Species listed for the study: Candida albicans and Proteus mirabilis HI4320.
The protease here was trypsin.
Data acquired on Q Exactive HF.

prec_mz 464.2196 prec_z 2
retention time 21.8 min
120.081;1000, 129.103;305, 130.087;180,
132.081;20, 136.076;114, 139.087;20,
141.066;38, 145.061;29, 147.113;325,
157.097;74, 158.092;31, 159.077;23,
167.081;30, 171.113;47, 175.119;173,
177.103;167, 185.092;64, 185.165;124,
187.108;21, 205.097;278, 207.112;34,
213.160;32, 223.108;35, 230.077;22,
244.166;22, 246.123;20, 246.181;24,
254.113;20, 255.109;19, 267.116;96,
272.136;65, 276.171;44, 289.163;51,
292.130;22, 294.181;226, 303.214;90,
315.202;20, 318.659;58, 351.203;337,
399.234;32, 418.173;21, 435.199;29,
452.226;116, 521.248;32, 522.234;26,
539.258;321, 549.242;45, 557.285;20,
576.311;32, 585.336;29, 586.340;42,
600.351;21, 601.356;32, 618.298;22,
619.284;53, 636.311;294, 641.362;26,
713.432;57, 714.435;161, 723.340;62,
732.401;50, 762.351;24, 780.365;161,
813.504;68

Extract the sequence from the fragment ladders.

Precursor m/z = 464.2196, charge = 2+, neutral mass = 926.425 Da.

Take water plus a proton (19.018) as the start and read the y series from the C-terminus:
y1 175.119: +156.101 = R
y2 289.163: +114.044 = N
y3 452.226: +163.063 = Y
y4 539.258: +87.032 = S
y5 636.311: +97.053 = P
y6 723.340: +87.029 = S
y7 780.365: +57.025 = G
MH+ exceeds the last y ion by 147.07, corresponding to F

The b ions, taken from the N-terminus, build up from a proton (1.007):
b2 205.097: +204.090 = perhaps F + G (order unknown)
b3 292.130: +87.033 = S

Peptide matched to the spectrum: FGSPSYNR, computed mass 926.425 Da.

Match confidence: confident
Peak annotations:
ion	m/z
immonium F	120.08
immonium Y	136.08
int GS	145.06
int SP-CO	157.10
y1-NH3+	158.09
int SP-H2O	167.08
y1+	175.12
a2+	177.10
int SP	185.09
b2+	205.10
y2-NH3+	272.14
y2+	289.16
b3+	292.13
y5++	318.66
y3-NH3+	435.20
y3+	452.23
y4-H2O+	521.25
y4-NH3+	522.23
y4+	539.26
y5-H2O+	618.30
y5-NH3+	619.28
y5+	636.31
y6+	723.34
y7-H2O+	762.35
y7+	780.37